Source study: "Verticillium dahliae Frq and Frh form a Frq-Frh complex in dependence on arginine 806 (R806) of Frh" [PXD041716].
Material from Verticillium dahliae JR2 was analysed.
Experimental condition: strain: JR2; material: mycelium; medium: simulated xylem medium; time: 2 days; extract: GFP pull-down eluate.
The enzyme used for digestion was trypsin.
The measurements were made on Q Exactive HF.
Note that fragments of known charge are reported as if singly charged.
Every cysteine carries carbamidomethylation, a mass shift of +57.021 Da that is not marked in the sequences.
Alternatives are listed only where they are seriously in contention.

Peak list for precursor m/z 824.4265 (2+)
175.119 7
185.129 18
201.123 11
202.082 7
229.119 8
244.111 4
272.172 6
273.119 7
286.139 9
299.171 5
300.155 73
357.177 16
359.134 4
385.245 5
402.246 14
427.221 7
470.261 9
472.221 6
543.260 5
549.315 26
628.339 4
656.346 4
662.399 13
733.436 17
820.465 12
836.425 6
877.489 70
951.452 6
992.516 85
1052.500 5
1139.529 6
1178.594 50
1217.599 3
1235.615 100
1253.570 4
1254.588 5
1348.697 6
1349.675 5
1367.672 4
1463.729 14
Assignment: ALDLGWDGSAIFGGIR
P(correct): 99%
Mods: none
Chemical formula: C75H114N20O22
Error: -1.9 ppm
Intensity explained: 84%
Cleavages seen: 12 of 15
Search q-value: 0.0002
Taxon: Verticillium dahliae
Neutral mass: 1646.838 Da
Residues the ladder does not order: A1-L2, G13-I15
Interpreted peaks:
175.119 7 y1
185.129 18 b2
201.123 11 internal LD-28
202.082 7 unknown
229.119 8 internal LD
244.111 4 unknown
272.172 6 unknown
273.119 7 unknown
286.139 9 internal DLG
299.171 5 unknown
300.155 73 b3
357.177 16 unknown
359.134 4 internal GWD
385.245 5 unknown
402.246 14 y4
427.221 7 unknown
470.261 9 b5
472.221 6 internal DLGW
543.260 5 unknown
549.315 26 y5
628.339 4 unknown
656.346 4 b6
662.399 13 y6
733.436 17 y7
820.465 12 y8
836.425 6 unknown
877.489 70 y9
951.452 6 unknown
992.516 85 y10
1052.500 5 unknown
1139.529 6 unknown
1178.594 50 y11
1217.599 3 y12-18
1235.615 100 y12
1253.570 4 unknown
1254.588 5 unknown
1348.697 6 y13
1349.675 5 unknown
1367.672 4 unknown
1463.729 14 y14